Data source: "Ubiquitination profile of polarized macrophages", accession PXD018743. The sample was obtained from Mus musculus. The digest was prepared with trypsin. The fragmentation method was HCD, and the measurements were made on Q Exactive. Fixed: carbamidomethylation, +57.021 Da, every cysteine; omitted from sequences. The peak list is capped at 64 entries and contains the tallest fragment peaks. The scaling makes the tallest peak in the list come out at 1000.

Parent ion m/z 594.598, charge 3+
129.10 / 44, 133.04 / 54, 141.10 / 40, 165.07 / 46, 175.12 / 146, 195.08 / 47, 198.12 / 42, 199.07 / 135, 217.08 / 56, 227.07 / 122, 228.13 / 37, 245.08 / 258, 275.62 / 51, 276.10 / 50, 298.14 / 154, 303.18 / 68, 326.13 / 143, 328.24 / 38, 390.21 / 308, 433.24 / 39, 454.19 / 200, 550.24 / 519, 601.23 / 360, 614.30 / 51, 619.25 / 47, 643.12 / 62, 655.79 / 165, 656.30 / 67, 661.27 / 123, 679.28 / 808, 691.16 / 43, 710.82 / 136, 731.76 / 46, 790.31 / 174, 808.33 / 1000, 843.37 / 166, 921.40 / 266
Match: EDVQM(+15.99)K(+114.04)LEECSQR
Confidence: almost certain
Next best: nothing close
Modifications: oxidation on M5 and a diglycine remnant of ubiquitin on K6
Intensity explained: 86%
Bond coverage: 10 of 12
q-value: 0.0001
Protein match: Proto-oncogene vav (Vav1, P27870)
Protein's organism: Mus musculus
Fragment ions:
* 175.12 = y1
* 303.18 = y2
* 390.21 = y3
* 550.24 = y4
* 275.62 = y4(2+)
* 679.28 = y5
* 808.33 = y6
* 921.40 = y7
* 655.79 = y9(2+)
* 245.08 = b2
* 619.25 = b5
* 661.27 = y5-H2O
* 790.31 = y6-H2O
* 710.82 = y10-H2O(2+)
* 227.07 = b2-H2O
* 326.13 = b3-H2O
* 454.19 = b4-H2O
* 601.23 = b5-H2O
* 843.37 = b6-H2O
* 217.08 = a2
* 228.13 = internal VQ
* 276.10 = internal QM(+15.99)
* 133.04 = Imm-C(cam)